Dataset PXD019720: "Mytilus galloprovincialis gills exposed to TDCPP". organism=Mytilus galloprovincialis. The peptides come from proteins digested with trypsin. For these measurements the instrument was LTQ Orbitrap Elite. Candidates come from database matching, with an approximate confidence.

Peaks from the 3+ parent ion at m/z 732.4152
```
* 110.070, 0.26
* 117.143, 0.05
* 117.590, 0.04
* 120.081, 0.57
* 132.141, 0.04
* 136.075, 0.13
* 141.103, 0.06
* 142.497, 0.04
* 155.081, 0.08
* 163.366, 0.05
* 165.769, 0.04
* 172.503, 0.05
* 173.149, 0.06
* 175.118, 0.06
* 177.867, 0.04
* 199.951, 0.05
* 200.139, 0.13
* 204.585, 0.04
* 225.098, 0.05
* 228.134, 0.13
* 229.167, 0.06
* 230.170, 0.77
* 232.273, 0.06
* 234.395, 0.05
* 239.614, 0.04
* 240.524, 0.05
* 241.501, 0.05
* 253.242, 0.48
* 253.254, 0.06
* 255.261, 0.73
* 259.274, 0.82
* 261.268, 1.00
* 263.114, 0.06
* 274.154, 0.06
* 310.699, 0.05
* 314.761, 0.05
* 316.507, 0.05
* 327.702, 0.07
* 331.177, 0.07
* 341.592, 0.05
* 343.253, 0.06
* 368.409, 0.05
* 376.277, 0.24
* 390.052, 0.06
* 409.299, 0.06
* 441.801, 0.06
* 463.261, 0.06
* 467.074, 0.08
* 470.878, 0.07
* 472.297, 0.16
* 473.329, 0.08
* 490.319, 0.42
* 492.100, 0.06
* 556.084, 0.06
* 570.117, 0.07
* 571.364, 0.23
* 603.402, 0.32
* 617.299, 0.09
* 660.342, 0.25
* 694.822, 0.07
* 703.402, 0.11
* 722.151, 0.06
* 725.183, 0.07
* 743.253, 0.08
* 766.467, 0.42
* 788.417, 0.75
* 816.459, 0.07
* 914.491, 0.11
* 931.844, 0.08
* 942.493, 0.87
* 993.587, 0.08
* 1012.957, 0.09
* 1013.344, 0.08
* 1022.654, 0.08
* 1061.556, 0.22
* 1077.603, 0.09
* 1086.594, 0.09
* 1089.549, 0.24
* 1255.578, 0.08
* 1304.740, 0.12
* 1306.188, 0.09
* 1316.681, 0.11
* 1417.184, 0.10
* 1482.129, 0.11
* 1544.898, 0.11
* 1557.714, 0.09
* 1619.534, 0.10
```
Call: [TMT6plex]-LEVC[Carbamidomethyl]GPGFINIYLNK[TMT6plex] [0.99]
Elemental formula: C96[13C]8H165N21[15N]2O26S | Precursor mass error: +0.5 ppm | Matched intensity: 40% | Protein's organism: Mytilus galloprovincialis | Observed mass: 2194.224 Da | Stretches of unproven order: C4-G5, P6-G7
Explained peaks: 942.493 is b7+, 230.170 is intact tag, 788.417 is b5+, 120.081 is Imm-F, 490.319 is y2+, 766.467 is y4+, 603.402 is y3+, 376.277 is y1+, 1089.549 is b8+, 571.364 is b3+, 472.297 is b2+, 136.075 is Imm-Y, 914.491 is a7+, 1316.681 is b10+, 993.587 is y6+, 343.253 is b1+